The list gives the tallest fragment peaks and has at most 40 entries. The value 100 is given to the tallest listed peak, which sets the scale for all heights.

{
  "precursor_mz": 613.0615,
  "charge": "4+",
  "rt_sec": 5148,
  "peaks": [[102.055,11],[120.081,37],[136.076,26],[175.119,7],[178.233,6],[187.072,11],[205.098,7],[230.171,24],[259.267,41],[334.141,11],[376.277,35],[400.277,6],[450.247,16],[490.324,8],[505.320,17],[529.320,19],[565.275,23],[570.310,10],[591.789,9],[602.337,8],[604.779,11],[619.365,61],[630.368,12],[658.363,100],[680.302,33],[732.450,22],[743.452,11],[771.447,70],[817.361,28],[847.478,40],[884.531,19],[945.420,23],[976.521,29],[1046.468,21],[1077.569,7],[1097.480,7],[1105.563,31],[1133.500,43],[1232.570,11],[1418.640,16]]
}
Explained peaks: 175.119 (y1), 450.247 (y3), 565.275 (y4), 680.302 (y5), 817.361 (y6), 945.420 (y8), 1046.468 (y9), 1133.500 (y10), 1232.570 (y11), 1418.640 (y13), 400.277 (b2), 529.320 (b3), 658.363 (b4), 771.447 (b5), 884.531 (b6), 630.368 (a4), 743.452 (a5), 187.072 (internal GE), 205.098 (internal FG), 334.141 (internal FGE), 102.055 (imm(E)), 120.081 (imm(F)), 230.171 (tag ion)
Peptide: [+229.1629]-VAEEIIFGEVSTGAHN[+0.9840]DFQR
P(correct): 0.99
Other contenders: nothing close
Mass error: +1.8 ppm | Bonds covered: 15 of 19 | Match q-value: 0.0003 | Protein match: ATP-dependent zinc metalloprotease FtsH (ftsH, P37476) | Measured neutral mass: 2448.217 Da

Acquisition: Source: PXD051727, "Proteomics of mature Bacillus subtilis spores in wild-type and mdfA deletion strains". The origin of the sample is Bacillus subtilis PY79. Recorded for this sample: strain: PY79; material: mature spores; extract: high pH reversed-phase peptide fraction; fraction: 2. Digestion enzyme: trypsin. Instrument of acquisition: Orbitrap Fusion.